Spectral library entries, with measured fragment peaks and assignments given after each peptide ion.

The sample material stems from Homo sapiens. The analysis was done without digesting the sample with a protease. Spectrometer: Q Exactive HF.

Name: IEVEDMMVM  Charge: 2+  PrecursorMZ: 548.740
Masse 84.045, Int. 21.2 (E-H2O immonium)
Masse 84.081, Int. 21.6
Masse 86.097, Int. 100.0 (L/I immonium)
Masse 87.045, Int. 10.0
Masse 89.060, Int. 86.6
Masse 101.072, Int. 23.4
Masse 102.055, Int. 12.6 (E immonium)
Masse 104.053, Int. 90.4 (M immonium)
Masse 120.081, Int. 31.0
Masse 129.103, Int. 19.9
Masse 132.102, Int. 8.2
Masse 133.032, Int. 34.4
Masse 133.086, Int. 46.7
Masse 136.076, Int. 12.7
Masse 150.059, Int. 97.9 (y1)
Masse 157.065, Int. 25.8
Masse 166.086, Int. 11.0
Masse 173.129, Int. 10.4
Masse 177.113, Int. 8.6
Masse 185.165, Int. 15.2
Masse 201.124, Int. 7.0
Masse 215.139, Int. 15.4 (a2)
Masse 217.099, Int. 7.3
Masse 229.118, Int. 11.2
Masse 231.116, Int. 6.9 (y2-H2O)
Masse 233.165, Int. 9.1
Masse 243.134, Int. 24.2 (b2)
Masse 245.077, Int. 7.4
Masse 247.075, Int. 8.0
Masse 249.127, Int. 21.1 (y2)
Masse 342.203, Int. 7.1 (b3)
Masse 344.145, Int. 12.5 (int(VED))
Masse 376.118, Int. 13.4 (int(EDM))
Masse 455.180, Int. 7.2
Masse 473.188, Int. 7.8 (int(EVED))
Masse 492.234, Int. 7.8
Masse 586.279, Int. 9.6
Masse 624.289, Int. 9.2
Masse 877.498, Int. 11.3
Masse 878.500, Int. 32.9
Probability correct: 99%

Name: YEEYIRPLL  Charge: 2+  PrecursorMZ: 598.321
Masse 84.045, Int. 19.2 (E-H2O immonium)
Masse 84.081, Int. 33.7
Masse 86.097, Int. 62.3 (L/I immonium)
Masse 91.054, Int. 4.5
Masse 101.071, Int. 10.4
Masse 102.055, Int. 14.4 (E immonium)
Masse 110.071, Int. 12.0
Masse 112.087, Int. 4.8 (R-NH3 immonium)
Masse 119.070, Int. 4.7
Masse 120.081, Int. 58.2
Masse 122.081, Int. 22.1
Masse 129.102, Int. 38.7
Masse 132.102, Int. 8.2 (y1)
Masse 136.075, Int. 100.0 (Y immonium)
Masse 171.149, Int. 8.4
Masse 183.148, Int. 4.9 (int(PL-CO))
Masse 199.144, Int. 6.5
Masse 202.086, Int. 7.3
Masse 204.097, Int. 12.7
Masse 211.143, Int. 4.1 (int(PL))
Masse 219.097, Int. 19.6
Masse 223.153, Int. 10.5
Masse 242.150, Int. 5.8
Masse 243.132, Int. 4.7
Masse 249.122, Int. 18.1
Masse 265.117, Int. 36.6 (a2)
Masse 277.117, Int. 14.5
Masse 293.112, Int. 17.6 (b2)
Masse 342.238, Int. 4.7 (y3)
Masse 498.342, Int. 6.5 (y4)
Masse 562.297, Int. 5.3 (int(EYIR))
Masse 611.423, Int. 9.3 (y5)
Masse 774.486, Int. 13.0 (y6)
Masse 788.404, Int. 7.8
Masse 805.429, Int. 7.1
Masse 834.431, Int. 5.9
Masse 903.526, Int. 28.1 (y7)
Masse 907.461, Int. 4.4
Masse 918.517, Int. 9.1
Masse 1032.575, Int. 8.1 (y8)
Probability correct: 99%

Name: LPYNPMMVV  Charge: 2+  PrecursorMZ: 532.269
Masse 74.060, Int. 5.9
Masse 84.045, Int. 9.3
Masse 84.081, Int. 29.8
Masse 86.097, Int. 100.0 (L/I immonium)
Masse 87.056, Int. 3.8 (N immonium)
Masse 89.060, Int. 3.9
Masse 101.071, Int. 6.1
Masse 102.055, Int. 8.1
Masse 104.053, Int. 37.6 (M immonium)
Masse 110.071, Int. 6.5
Masse 115.086, Int. 3.6
Masse 118.086, Int. 39.5 (y1)
Masse 120.081, Int. 22.0
Masse 129.102, Int. 26.6
Masse 132.101, Int. 18.1
Masse 136.075, Int. 19.5 (Y immonium)
Masse 159.091, Int. 4.0
Masse 167.055, Int. 10.5
Masse 187.144, Int. 3.6
Masse 210.148, Int. 10.9
Masse 217.153, Int. 10.5 (y2)
Masse 221.084, Int. 5.1
Masse 225.042, Int. 15.3
Masse 227.176, Int. 3.8
Masse 229.099, Int. 7.9 (int(PM))
Masse 239.094, Int. 26.4
Masse 243.134, Int. 4.3
Masse 299.060, Int. 12.2
Masse 320.676, Int. 4.1
Masse 360.140, Int. 6.6 (int(PMM))
Masse 375.165, Int. 16.1 (int(PYN))
Masse 459.212, Int. 3.5
Masse 474.216, Int. 4.5
Masse 476.221, Int. 3.7
Masse 488.248, Int. 13.3 (b4)
Masse 585.298, Int. 8.4 (b5)
Masse 603.258, Int. 3.5 (int(PYNPM))
Masse 699.310, Int. 4.1 (b6-NH3)
Masse 716.340, Int. 12.1 (b6)
Masse 771.386, Int. 5.1
Probability correct: 98%

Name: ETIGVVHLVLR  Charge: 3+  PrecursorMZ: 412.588
Masse 86.097, Int. 100.0 (L/I immonium)
Masse 98.096, Int. 25.7
Masse 102.055, Int. 9.9 (a1)
Masse 102.091, Int. 9.5
Masse 110.071, Int. 25.9 (H immonium)
Masse 113.071, Int. 18.4
Masse 120.080, Int. 30.8
Masse 123.116, Int. 10.2
Masse 129.102, Int. 52.5 (int(GV-CO))
Masse 136.075, Int. 9.3
Masse 140.070, Int. 19.8
Masse 157.096, Int. 9.7 (int(GV))
Masse 166.060, Int. 5.2
Masse 166.085, Int. 5.8
Masse 175.118, Int. 19.2 (y1)
Masse 185.091, Int. 10.6
Masse 187.143, Int. 9.3
Masse 193.138, Int. 6.7
Masse 202.106, Int. 10.0
Masse 210.148, Int. 5.4
Masse 213.086, Int. 6.1 (b2-H2O)
Masse 237.134, Int. 9.7 (int(VH))
Masse 244.211, Int. 5.4
Masse 271.175, Int. 6.3 (y2-NH3)
Masse 280.164, Int. 5.1
Masse 288.201, Int. 8.9 (y2)
Masse 311.666, Int. 5.5
Masse 319.209, Int. 34.6 (y5^2)
Masse 368.743, Int. 15.4 (y6^2)
Masse 387.269, Int. 13.9 (y3)
Masse 391.224, Int. 5.2
Masse 401.284, Int. 4.8
Masse 446.788, Int. 17.7 (y8^2)
Masse 500.352, Int. 30.7 (y4)
Masse 548.354, Int. 10.7
Masse 637.411, Int. 30.9 (y5)
Masse 661.438, Int. 8.2
Masse 736.477, Int. 14.7 (y6)
Masse 762.483, Int. 10.9
Masse 892.561, Int. 5.5 (y8)
Probability correct: 99%